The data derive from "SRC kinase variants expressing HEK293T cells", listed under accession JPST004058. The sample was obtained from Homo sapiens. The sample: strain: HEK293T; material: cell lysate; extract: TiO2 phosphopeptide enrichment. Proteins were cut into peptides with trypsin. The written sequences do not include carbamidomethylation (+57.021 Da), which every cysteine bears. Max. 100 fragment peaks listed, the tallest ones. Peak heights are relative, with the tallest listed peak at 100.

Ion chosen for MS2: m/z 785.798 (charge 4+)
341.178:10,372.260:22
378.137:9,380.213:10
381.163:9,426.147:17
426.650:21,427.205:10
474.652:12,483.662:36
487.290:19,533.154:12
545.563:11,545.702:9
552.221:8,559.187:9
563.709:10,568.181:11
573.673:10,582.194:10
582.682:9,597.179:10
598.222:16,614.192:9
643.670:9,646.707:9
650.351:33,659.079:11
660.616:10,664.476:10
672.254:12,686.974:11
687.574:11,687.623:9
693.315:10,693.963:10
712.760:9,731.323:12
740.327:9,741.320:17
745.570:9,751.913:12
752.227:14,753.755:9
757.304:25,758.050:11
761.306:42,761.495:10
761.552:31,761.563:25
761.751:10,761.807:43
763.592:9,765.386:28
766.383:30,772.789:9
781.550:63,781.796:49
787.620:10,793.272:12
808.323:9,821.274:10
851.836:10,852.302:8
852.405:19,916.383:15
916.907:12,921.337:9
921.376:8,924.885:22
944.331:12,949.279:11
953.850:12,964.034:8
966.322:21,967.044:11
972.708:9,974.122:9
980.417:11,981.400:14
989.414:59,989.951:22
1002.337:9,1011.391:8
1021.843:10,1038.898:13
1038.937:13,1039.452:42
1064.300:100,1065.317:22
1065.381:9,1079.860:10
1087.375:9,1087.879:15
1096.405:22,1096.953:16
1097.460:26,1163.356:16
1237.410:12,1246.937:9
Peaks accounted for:
372.26,y3 +PKK
487.29,y4 +D
650.35,y5 +Y
765.39,y6 +D
852.41,y7 +S
741.32,y13^2
924.89,y16^2 +ETH
989.41,y17^2 +E
1038.94,y18^2 +V
552.22,b5
949.28,b8 +S[Phospho]DD
1064.30,b9 +D
1163.36,b10 +V
582.19,b10^2
646.71,b11^2 +E
761.75,b13^2 +ET
944.33,b16^2 +HPM
1087.38,b19^2 +DGN
763.59,b20^3 +D
916.38,y16-NH3^2
980.42,y17-H2O^2
426.15,b8-H3PO4^2
966.32,b9-H3PO4
483.66,b9-H3PO4^2
1065.38,b10-H3PO4
573.67,b10-NH3^2
712.76,b13-H3PO4^2
821.27,b14-H2O^2
1021.84,b18-NH3^2
1237.41,b22-NH3^2
761.31,p-H3PO4^4
781.55,p-NH3^4
761.55,p-H3PO4^4 M+1
761.56,p-H3PO4^4 M+1
761.81,p-H3PO4^4 M+2
781.80,p-NH3^4 M+1
1087.88,b19^2 M+1
Likeliest peptide: HNQGDS[Phospho]DDDVEETHPMDGNDSDYDPKK [99%]
Mods: phosphorylation on S6
Monoisotopic mass: 3139.1622 Da
Intensity explained: 52%
Organism: Homo sapiens
Precursor neutral mass: 3139.163 Da
Order not fixed by the main ion series: H1-D5, S6-D8, E12-T13, P15-M16, D17-N19, P25-K27